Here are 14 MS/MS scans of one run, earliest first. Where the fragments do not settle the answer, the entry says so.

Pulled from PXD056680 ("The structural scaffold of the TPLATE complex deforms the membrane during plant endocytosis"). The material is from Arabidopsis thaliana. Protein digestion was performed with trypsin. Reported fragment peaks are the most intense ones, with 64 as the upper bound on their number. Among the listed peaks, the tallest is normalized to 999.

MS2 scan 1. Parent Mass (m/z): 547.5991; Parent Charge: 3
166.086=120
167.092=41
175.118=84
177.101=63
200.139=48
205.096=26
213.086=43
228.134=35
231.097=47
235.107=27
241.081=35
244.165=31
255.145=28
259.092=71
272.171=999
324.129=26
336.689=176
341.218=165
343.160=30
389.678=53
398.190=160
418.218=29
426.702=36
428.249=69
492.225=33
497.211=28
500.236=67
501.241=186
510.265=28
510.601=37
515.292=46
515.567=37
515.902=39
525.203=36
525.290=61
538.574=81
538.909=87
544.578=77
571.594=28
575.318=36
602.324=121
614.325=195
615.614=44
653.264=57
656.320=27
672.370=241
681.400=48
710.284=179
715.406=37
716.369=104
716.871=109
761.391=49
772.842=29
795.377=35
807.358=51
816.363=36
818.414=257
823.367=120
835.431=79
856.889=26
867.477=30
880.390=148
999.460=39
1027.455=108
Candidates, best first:
1. (+57.02)-SNEHQGIGFLNDPR [low]
2. SNEH(+57.02)QGIGFLNDPR [very low]
3. SNE(+57.02)HQGIGFLNDPR [very low]
Assigned peaks (best match):
175.118,y1
177.101,internal-GF-CO
200.139,internal-LN-CO
205.096,internal-GF
213.086,internal-DP
228.134,internal-LN
255.145,y2-NH3
272.171,y2
343.160,internal-LND
497.211,a4
501.241,y4
525.203,b4
614.325,y5
653.264,b5
710.284,b6
761.391,y6
795.377,a7
818.414,y7
823.367,b7
880.390,b8
999.460,a9
1027.455,b9

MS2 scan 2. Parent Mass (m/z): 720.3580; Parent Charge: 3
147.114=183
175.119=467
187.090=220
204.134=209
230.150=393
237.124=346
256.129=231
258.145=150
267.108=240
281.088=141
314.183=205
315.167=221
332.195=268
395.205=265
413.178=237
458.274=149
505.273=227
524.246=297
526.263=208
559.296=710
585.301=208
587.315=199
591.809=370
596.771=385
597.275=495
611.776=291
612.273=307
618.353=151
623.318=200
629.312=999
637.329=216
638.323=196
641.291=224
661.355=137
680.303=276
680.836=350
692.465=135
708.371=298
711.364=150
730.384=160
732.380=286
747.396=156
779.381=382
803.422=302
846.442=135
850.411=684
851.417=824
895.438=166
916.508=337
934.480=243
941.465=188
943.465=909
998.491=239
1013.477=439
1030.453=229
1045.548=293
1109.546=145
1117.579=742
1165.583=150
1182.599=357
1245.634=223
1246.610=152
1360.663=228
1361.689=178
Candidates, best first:
1. SSVPSNNIDGAPSSVELSKN(+0.98)R [fairly high]
Assigned peaks:
175.119,y1
256.129,b3-H2O
413.178,internal-PSNN
505.273,y4
526.263,internal-PSNNI
559.296,y10^2+
618.353,y5
623.318,y12^2+
629.312,y18^3+
680.836,y13^2+
747.396,y6
851.417,y16^2+
943.465,y18^2+
1117.579,y10
1245.634,y12
1360.663,y13

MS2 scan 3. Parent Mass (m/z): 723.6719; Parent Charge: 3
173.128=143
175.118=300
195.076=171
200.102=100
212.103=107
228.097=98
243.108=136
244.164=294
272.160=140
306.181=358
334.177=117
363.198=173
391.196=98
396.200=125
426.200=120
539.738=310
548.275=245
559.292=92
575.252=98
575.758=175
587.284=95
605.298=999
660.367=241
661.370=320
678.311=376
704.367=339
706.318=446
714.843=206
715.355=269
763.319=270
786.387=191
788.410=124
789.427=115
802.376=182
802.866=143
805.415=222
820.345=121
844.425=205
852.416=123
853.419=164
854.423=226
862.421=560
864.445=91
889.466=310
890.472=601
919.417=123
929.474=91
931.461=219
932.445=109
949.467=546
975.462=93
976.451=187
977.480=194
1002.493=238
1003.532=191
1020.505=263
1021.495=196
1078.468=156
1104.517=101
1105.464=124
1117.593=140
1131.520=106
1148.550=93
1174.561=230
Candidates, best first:
1. (+57.02)-IYGGTELDDGAASGTVGGQTSR [medium]
Assigned peaks:
175.118,y1
200.102,internal-GAA
243.108,internal-GGQ
306.181,a2
334.177,b2
363.198,y3
391.196,b3
548.275,y5
587.284,y6-H2O
605.298,y6
678.311,b6
704.367,y7
805.415,y8
844.425,y9-H2O
931.461,y10-H2O
932.445,y10-NH3
949.467,y10
1002.493,y11-H2O
1020.505,y11
1078.468,b10

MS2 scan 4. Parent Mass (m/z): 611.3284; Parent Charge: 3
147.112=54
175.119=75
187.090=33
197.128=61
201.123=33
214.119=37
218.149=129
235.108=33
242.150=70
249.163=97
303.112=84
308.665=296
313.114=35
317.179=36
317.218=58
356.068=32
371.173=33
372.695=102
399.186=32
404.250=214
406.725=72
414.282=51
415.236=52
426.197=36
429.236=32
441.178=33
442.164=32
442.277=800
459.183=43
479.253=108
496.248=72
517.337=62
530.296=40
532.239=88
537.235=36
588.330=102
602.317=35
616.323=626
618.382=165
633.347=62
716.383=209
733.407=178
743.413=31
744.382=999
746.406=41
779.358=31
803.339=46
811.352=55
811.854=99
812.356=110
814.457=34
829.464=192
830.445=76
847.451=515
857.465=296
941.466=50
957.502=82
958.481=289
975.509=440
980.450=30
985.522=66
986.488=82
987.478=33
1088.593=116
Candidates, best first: none found

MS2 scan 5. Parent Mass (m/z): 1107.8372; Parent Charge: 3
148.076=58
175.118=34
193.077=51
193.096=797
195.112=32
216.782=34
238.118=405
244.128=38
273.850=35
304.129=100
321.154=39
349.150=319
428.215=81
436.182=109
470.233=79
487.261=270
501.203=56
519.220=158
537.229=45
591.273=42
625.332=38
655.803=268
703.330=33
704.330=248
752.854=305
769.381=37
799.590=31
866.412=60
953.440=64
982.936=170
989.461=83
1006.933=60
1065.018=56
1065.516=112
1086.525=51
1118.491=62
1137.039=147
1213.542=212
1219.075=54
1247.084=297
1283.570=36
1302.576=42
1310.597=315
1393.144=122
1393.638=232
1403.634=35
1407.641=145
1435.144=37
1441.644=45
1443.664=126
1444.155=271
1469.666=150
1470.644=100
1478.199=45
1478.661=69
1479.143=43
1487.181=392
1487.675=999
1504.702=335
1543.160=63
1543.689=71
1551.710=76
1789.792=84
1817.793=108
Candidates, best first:
1. (+57.02)-YQSTYEGYGSPIREEPPPPYSYSEPQSR [medium]
Assigned peaks:
175.118,y1
193.096,a1
195.112,internal-PP
321.154,a2
349.150,b2
436.182,b3
470.233,y4-NH3
487.261,y4
519.220,b4-H2O
537.229,b4
625.332,internal-PIREE
655.803,y11^2+
703.330,y6
704.330,y12^2+
752.854,y13^2+
953.440,y8
1065.018,y18^2+
1065.516,y18^2+ M+1
1137.039,y20^2+
1213.542,y10
1247.084,y22^2+
1310.597,y11
1393.144,y24^2+
1393.638,y24^2+ M+1
1407.641,y12
1435.144,y25-NH3^2+
1443.664,y25^2+
1444.155,y25^2+ M+1
1478.661,y26-NH3^2+
1487.181,y26^2+
1487.675,y13-NH3
1504.702,y13
1789.792,a15
1817.793,b15

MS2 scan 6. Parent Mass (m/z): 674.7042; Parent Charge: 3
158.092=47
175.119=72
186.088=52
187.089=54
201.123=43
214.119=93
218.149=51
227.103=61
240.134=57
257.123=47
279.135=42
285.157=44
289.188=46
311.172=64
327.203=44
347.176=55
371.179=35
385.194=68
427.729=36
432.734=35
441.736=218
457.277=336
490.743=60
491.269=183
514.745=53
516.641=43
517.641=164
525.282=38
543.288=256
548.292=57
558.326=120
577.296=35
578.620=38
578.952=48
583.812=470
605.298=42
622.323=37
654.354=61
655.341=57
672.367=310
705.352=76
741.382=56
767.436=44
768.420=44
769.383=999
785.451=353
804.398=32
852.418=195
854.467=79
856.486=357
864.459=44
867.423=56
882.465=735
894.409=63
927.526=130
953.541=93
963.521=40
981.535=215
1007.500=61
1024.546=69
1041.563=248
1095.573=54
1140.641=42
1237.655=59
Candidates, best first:
1. (+57.02)-RDLTPEIVNAALNTPAAAK [low]
2. RD(+57.02)LTPEIVNAALNTPAAAK [very low]
Assigned peaks (best match):
158.092,internal-NA-CO
186.088,internal-NA
201.123,y2-NH3
214.119,internal-VN
218.149,y2
227.103,internal-PE
240.134,internal-PAA
257.123,internal-NAA
285.157,internal-VNA
289.188,y3
311.172,internal-PAAA
327.203,internal-IVN
385.194,b6^2+
432.734,b7-H2O^2+
441.736,b7^2+
457.277,y5
491.269,b8^2+
525.282,b4-H2O
543.288,b4
548.292,b9^2+
558.326,y6
583.812,b10^2+
622.323,b5-H2O
654.354,y7-H2O
655.341,y7-NH3
672.367,y7
767.436,y8-H2O
768.420,y8-NH3
769.383,b6
785.451,y8
854.467,a7
856.486,y9
864.459,b7-H2O
882.465,b7
927.526,y10
953.541,a8
963.521,b8-H2O
981.535,b8
1024.546,y11-NH3
1041.563,y11
1095.573,b9
1140.641,y12
1237.655,b11

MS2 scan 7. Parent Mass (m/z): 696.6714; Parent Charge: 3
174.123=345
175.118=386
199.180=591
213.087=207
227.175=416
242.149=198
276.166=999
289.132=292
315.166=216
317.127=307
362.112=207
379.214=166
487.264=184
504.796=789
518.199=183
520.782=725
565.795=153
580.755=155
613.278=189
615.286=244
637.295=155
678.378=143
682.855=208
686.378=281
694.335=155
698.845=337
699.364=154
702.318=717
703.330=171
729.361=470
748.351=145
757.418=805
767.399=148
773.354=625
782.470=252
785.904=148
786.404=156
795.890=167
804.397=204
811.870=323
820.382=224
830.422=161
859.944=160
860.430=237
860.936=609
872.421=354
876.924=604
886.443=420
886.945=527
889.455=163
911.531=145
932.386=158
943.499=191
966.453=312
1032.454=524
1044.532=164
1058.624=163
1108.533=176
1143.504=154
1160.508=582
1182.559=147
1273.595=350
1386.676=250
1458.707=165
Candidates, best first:
1. (+57.02)-VC(+57.02)NSLALLQC(+57.02)VASHSDTR [medium]
Assigned peaks:
175.118,y1
276.166,y2
289.132,a2
315.166,internal-NSL
317.127,b2
362.112,internal-C(+57.02)NS
518.199,b4
580.755,y10^2+
613.278,b5-H2O
615.286,y5
637.295,y11^2+
702.318,b6
729.361,y13^2+
773.354,y7
785.904,y14^2+
786.404,y14^2+ M+1
872.421,y8
886.443,y16^2+
886.945,y16^2+ M+1
966.453,y17^2+
1032.454,y9
1160.508,y10
1273.595,y11
1386.676,b12

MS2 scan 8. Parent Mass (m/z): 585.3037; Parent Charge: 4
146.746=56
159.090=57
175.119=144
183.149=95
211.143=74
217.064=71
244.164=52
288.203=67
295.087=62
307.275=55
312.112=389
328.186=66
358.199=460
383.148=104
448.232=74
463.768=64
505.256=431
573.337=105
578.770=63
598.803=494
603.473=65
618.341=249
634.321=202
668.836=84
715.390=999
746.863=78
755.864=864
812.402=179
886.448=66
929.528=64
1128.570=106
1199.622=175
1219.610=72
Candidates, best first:
1. (+43.01)-MHASFIRPGGVAQDLPLGLC(+57.02)R [medium]
Assigned peaks:
175.119,y1
183.149,internal-LP-CO
211.143,internal-LP
312.112,b2
358.199,y6^2+
383.148,b3
448.232,y3
505.256,y4
598.803,b11^2+
618.341,y5
634.321,b12^2+
715.390,y6
746.863,b14-H2O^2+
755.864,b14^2+
812.402,b15^2+

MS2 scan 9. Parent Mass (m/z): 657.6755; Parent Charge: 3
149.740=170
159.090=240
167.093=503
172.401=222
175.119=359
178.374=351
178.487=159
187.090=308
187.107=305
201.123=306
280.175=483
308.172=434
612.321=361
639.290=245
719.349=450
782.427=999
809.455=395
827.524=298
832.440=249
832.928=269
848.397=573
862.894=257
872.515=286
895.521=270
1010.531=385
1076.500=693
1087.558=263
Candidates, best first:
1. H(+57.02)LTFYELDLGLNHVSR [medium]
2. (+57.02)-HLTFYELDLGLNHVSR [very low]
Assigned peaks (best match):
167.093,a1
175.119,y1
187.107,internal-VS
280.175,a2
308.172,b2
612.321,y5
719.349,b5
782.427,y7
832.440,y14^2+
848.397,b6
895.521,y8
1010.531,y9
1076.500,b8

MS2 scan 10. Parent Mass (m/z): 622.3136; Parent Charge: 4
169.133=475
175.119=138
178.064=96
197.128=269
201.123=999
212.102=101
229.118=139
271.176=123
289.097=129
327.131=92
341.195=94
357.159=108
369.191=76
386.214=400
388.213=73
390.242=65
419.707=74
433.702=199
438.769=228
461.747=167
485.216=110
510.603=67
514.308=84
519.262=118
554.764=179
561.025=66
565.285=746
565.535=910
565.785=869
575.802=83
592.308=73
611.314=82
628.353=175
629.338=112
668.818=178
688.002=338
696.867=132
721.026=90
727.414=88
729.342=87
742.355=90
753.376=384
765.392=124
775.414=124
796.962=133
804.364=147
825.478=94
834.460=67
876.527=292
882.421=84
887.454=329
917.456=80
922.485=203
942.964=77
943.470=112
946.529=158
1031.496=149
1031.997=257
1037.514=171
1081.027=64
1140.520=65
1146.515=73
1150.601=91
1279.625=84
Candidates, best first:
1. DIPVC(+57.02)QPFHLELN(+0.98)FFNKPNR [high]
Assigned peaks:
169.133,internal-PV-CO
175.119,y1
197.128,internal-PV
201.123,a2
212.102,internal-PN
229.118,b2
289.097,internal-C(+57.02)Q
357.159,internal-PVC(+57.02)
369.191,y3-NH3
386.214,y3
388.213,y6^2+
461.747,y7^2+
485.216,internal-PVC(+57.02)Q
510.603,y12^3+
514.308,y4
519.262,y8^2+
565.285,y18^4+
565.535,y18^4+ M+1
565.785,y18^4+ M+2
575.802,y9^2+
628.353,y5
668.818,b11^2+
688.002,y16^3+
696.867,y11^2+
721.026,y17^3+
729.342,internal-PVC(+57.02)QPF
753.376,y18^3+
765.392,y12^2+
775.414,y6
887.454,y14^2+
922.485,y7
942.964,y15-NH3^2+
943.470,y15-NH3^2+ M+1
1031.496,y16^2+
1031.997,y16^2+ M+1
1037.514,y8
1081.027,y17^2+
1150.601,y9
1279.625,y10

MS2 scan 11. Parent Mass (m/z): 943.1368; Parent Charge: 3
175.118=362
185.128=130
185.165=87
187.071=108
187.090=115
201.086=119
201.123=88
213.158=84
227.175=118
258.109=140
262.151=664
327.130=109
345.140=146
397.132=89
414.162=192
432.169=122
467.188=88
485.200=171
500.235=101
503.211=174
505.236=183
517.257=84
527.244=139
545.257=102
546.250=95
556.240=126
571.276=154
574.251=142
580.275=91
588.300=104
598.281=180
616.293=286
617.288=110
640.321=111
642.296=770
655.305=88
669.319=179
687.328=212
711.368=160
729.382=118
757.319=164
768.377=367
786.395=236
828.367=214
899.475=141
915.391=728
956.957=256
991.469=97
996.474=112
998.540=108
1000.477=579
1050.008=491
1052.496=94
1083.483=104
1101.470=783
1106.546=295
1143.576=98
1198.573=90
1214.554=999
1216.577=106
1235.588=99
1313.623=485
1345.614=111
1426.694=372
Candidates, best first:
1. ASSGEALLVSGGSDGLLVLWSADHGADSR [high]
Assigned peaks:
175.118,y1
185.128,internal-AL
185.165,internal-LV-CO
187.071,internal-GE
201.086,internal-EA
213.158,internal-LV
227.175,internal-LL
258.109,internal-GEA
262.151,y2
345.140,internal-SGEA
414.162,b5-H2O
432.169,b5
485.200,b6-H2O
503.211,b6
505.236,y5
588.300,a7
598.281,b7-H2O
616.293,b7
642.296,y6
711.368,b8-H2O
729.382,b8
757.319,y7
828.367,y8
915.391,y9
956.957,y19^2+
991.469,y20-H2O^2+
1000.477,y20^2+
1050.008,y21^2+
1101.470,y10
1106.546,y22^2+
1214.554,y11
1313.623,y12
1426.694,y13

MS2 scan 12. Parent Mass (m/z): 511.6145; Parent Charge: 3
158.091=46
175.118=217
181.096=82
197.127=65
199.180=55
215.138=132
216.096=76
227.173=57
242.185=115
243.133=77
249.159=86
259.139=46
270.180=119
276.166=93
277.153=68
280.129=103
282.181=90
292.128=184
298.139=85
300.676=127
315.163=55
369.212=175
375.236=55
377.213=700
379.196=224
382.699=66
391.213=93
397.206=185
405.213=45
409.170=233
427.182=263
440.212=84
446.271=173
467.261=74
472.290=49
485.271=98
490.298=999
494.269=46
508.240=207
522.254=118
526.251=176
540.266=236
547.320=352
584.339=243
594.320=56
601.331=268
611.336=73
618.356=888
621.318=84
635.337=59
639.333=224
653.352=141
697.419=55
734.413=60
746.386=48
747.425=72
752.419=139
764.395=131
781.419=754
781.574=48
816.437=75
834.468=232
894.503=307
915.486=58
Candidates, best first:
1. VD(-18.01)LSEILYQITTR [low]
2. VDLS(-18.01)EILYQITTR [very low]
Assigned peaks (best match):
158.091,y1-NH3
175.118,y1
197.127,internal-IT-H2O
199.180,internal-IL-CO
215.138,internal-IT
227.173,internal-IL
243.133,internal-EI
249.159,internal-LY-CO
259.139,y2-NH3
276.166,y2
277.153,internal-LY
280.129,internal-D(-18.01)LS-H2O
282.181,a3
292.128,internal-YQ
298.139,internal-D(-18.01)LS
300.676,y5-H2O^2+
369.212,a4
377.213,y3
379.196,b4-H2O
382.699,y6-NH3^2+
391.213,y6^2+
397.206,b4
405.213,internal-LYQ
427.182,internal-D(-18.01)LSE
472.290,y4-H2O
490.298,y4
508.240,b5-H2O
526.251,b5
601.331,y5-NH3
611.336,a6
618.356,y5
621.318,b6-H2O
639.333,b6
734.413,b7-H2O
752.419,b7
764.395,y6-NH3
781.419,y6
894.503,y7
915.486,b8

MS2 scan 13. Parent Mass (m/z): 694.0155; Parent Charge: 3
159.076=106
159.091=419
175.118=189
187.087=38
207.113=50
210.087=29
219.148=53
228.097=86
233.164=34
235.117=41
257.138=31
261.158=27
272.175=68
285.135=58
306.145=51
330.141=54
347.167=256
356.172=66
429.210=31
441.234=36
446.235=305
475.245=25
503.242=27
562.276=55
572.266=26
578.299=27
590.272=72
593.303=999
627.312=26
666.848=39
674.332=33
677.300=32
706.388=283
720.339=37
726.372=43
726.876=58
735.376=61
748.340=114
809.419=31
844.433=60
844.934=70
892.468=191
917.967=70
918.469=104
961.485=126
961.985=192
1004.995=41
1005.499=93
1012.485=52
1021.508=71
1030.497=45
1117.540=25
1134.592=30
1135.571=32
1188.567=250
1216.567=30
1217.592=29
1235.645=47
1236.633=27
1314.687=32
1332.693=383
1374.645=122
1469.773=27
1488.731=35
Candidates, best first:
1. ASSFAFHPTLEWIFVGDR [high]
Assigned peaks:
159.076,b2
159.091,Imm-W
175.118,y1
228.097,b3-H2O
233.164,internal-IF-CO
235.117,internal-HP
257.138,internal-FH-CO
261.158,internal-IF
285.135,internal-FH
306.145,internal-SFA
330.141,y3-NH3
347.167,y3
356.172,internal-AFH
429.210,y4-NH3
441.234,internal-PTLE
446.235,y4
503.242,internal-FAFH
593.303,y5
627.312,internal-PTLEW
666.848,y11^2+
706.388,y6
726.372,y12-H2O^2+
726.876,y12-H2O^2+ M+1
735.376,y12^2+
748.340,b7
844.433,y14^2+
844.934,y14^2+ M+1
892.468,y7
917.967,y15^2+
918.469,y15^2+ M+1
961.485,y16^2+
961.985,y16^2+ M+1
1004.995,y17^2+
1005.499,y17^2+ M+1
1021.508,y8
1134.592,y9
1188.567,b11
1235.645,y10
1314.687,y11-H2O
1332.693,y11
1374.645,b12

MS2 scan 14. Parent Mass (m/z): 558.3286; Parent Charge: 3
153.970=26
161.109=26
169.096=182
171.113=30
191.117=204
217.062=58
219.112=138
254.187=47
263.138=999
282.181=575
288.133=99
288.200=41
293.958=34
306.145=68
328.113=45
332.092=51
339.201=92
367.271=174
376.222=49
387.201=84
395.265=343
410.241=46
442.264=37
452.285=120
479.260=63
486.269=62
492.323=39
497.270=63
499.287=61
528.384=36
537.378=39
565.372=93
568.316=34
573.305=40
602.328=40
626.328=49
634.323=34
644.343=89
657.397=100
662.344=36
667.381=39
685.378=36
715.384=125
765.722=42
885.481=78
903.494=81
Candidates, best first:
1. AFSVVASALGIPALLPF [fairly high]
Assigned peaks:
169.096,internal-PA
171.113,internal-VA
191.117,a2
219.112,b2
263.138,y2
282.181,internal-IPA
288.133,b3-H2O
306.145,b3
339.201,internal-GIPA
376.222,y3
387.201,b4-H2O
395.265,internal-IPAL
486.269,b5-H2O
644.343,b7-H2O
657.397,y6
662.344,b7
715.384,b8-H2O
885.481,b10-H2O
903.494,b10